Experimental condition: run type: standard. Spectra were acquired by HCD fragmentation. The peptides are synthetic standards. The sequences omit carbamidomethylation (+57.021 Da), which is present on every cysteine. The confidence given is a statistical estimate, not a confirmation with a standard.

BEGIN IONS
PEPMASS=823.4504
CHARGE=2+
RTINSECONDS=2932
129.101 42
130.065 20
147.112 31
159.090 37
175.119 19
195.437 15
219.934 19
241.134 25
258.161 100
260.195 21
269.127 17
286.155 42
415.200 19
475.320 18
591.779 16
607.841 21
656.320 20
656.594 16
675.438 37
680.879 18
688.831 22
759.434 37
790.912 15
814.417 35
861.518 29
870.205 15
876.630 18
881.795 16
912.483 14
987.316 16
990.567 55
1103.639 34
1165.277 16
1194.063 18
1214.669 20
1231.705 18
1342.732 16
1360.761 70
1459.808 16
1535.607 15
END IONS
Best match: WVEQLEWSLSKLK (0.99)
Modified residues: none
Mass error: -0.8 ppm
Intensity explained: 62%
Bond coverage: 10 of 12
Precursor neutral mass: 1644.886 Da
Fragment ions: 258.161 [a2]; 1360.761 [y11]; 990.567 [y8]; 286.155 [b2]; 129.101 [y1-H2O]; 159.090 [imm(W)]; 675.438 [y6]; 1103.639 [y9]; 147.112 [y1]; 861.518 [y7]; 607.841 [y10-NH3²⁺]; 260.195 [y2]; 1214.669 [y10-NH3]; 415.200 [b3]; 1231.705 [y10]; 475.320 [y4]; 680.879 [y11²⁺]; 1459.808 [y12]; 1342.732 [y11-H2O]